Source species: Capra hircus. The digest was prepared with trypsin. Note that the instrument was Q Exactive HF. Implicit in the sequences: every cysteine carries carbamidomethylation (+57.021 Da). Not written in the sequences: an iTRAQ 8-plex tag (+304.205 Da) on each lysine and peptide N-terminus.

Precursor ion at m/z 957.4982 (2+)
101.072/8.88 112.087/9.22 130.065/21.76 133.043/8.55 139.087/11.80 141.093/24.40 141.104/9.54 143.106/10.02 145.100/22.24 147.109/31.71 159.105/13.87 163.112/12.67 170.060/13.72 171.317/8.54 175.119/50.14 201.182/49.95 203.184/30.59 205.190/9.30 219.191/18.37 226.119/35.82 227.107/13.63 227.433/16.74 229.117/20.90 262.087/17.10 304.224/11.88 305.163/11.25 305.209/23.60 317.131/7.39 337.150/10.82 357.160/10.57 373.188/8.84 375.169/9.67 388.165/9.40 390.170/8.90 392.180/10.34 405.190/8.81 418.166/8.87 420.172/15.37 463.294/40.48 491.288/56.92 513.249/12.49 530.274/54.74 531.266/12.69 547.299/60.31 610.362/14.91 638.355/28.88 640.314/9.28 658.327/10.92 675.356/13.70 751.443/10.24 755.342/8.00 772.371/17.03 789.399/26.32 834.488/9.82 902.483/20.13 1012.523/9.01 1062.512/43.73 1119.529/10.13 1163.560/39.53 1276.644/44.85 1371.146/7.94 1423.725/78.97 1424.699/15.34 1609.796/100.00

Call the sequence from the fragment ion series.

The precursor sits at m/z 957.4982 with charge 2+, so the neutral mass is 1912.982 Da.

y series, read from the C-terminus, starting from water plus a proton (19.018):
y1 175.119: +156.101 = R
y ion 547.299: +372.180 = a gap of unknown composition
y ion 675.356: +128.057 = Q
y ion 789.399: +114.043 = N
y ion 902.483: +113.084 = L/I
y ion 1062.512: +160.029 = C(+57.02)
y ion 1163.560: +101.048 = T
y ion 1276.644: +113.084 = L/I
Last y ion to MH+: 637.35 = tentatively F + W, after taking off the terminal +304.21, order unknown

b series read N-terminus first; origin at a proton (1.007):
b1 491.288: +490.281 = W with the terminal +304.21
b2 638.355: +147.067 = F
b3 751.443: +113.088 = L/I
b5 1012.523: +261.080 = tentatively C(+57.02) + T, or M(+15.99) + N, order unknown

The steps fix WFLTCLNQ(372.180 Da)R, where a mass stands for residues that they leave open. Leu and Ile weigh the same, so both are written L.

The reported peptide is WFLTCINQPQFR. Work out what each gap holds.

PQF weighs 372.180, for the gap of 372.180.
Peptide mass: 1912.992 Da (calculated).

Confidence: confident, 99%
Explained peaks: 547.299 = y4; 491.288 = b1; 530.274 = y4-NH3; 175.119 = y1; 1276.644 = y10; 1062.512 = y8; 463.294 = a1; 1163.560 = y9; 226.119 = internal-QP; 638.355 = b2; 789.399 = y6; 902.483 = y7; 262.087 = internal-TC; 772.371 = y6-NH3; 610.362 = a2; 675.356 = y5; 305.163 = y2-NH3; 658.327 = y5-NH3; 357.160 = internal-LTC-H2O; 751.443 = b3; 834.488 = b4-H2O; 375.169 = internal-LTC; 388.165 = internal-CIN; 112.087 = imm. R-NH3; 1012.523 = b5; 101.072 = imm. Q; 373.188 = internal-PQF; 133.043 = imm. C(cam)